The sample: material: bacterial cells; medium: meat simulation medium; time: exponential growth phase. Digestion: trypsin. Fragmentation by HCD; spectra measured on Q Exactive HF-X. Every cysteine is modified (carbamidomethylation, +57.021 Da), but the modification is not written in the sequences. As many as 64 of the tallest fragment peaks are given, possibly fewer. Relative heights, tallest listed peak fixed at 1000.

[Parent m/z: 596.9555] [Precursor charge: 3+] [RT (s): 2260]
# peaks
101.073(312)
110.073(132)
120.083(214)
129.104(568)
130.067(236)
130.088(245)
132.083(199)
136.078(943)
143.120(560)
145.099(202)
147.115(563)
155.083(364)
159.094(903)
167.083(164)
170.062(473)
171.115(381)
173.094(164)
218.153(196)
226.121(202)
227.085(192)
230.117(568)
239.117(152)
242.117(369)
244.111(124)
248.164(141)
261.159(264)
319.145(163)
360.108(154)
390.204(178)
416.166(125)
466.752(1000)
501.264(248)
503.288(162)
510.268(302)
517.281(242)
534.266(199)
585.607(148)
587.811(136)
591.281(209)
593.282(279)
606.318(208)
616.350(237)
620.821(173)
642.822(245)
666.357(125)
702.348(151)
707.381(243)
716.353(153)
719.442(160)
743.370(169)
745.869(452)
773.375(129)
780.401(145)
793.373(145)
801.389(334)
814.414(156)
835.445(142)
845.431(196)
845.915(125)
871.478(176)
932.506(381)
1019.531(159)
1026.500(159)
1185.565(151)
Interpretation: WGNFVNQEAHGEATTK
Conf.: 0.99
Also possible: none in contention
Molecular formula: C78H113N23O26
Error: +12.3 ppm
Matched intensity: 30%
Bond coverage: 9 of 15
Observed mass: 1787.845 Da
Residues the ladder does not order: W1-G2, N6-E8, G11-T14
Ions assigned:
mz,ion
101.073,immonium Q
110.073,immonium H
120.083,immonium F
129.104,y1-H2O
130.088,y1-NH3
147.115,y1
159.094,immonium W
244.111,b2
248.164,y2
319.145,GNF internal
591.281,parent-NH3³⁺
593.282,y11²⁺
606.318,y6
642.822,y12²⁺
716.353,y13²⁺
743.370,y7
773.375,y14²⁺
793.373,y15-NH3²⁺
814.414,y8
1185.565,y11
Another precursor seems to contribute: DGKITESDYNYINEK (3+, m/z 596.96): y3 390.204, y4 503.288, y5 666.357, y6 780.401